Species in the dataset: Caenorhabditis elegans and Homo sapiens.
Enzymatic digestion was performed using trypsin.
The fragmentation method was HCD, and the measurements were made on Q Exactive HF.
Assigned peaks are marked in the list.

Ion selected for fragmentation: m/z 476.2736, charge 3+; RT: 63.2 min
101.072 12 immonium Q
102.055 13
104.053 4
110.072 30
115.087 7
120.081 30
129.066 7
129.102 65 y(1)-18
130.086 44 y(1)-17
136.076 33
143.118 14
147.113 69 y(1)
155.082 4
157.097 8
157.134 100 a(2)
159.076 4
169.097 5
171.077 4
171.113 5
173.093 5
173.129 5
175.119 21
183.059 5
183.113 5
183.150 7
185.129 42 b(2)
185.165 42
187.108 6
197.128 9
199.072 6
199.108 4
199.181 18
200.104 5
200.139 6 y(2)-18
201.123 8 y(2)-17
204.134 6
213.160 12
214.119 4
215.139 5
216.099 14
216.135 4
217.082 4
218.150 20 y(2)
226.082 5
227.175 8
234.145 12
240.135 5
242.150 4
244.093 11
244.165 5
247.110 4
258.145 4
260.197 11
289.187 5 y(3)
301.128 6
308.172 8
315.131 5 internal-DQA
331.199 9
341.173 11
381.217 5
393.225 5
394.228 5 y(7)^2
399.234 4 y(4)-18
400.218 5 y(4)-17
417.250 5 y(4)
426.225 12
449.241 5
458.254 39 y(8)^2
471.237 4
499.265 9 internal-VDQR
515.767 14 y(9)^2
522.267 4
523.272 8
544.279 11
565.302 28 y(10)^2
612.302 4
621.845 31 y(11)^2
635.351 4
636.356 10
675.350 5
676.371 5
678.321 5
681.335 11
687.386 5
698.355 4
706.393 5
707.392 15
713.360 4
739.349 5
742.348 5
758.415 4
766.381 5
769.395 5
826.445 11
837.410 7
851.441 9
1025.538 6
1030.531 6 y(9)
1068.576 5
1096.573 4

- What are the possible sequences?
  ALLVDQRVDQAAK, probability 99%

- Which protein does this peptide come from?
  COP9/Signalosome and eIF3 complex-shared subunit 1 (cif-1, Q94261, Caenorhabditis elegans), residues 179 to 191.

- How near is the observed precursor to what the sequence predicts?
  theoretical_mz=476.2719; error=+3.5 ppm.

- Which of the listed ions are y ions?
  y1, y2, y3, y4, y7, y8, y9, y10 and y11.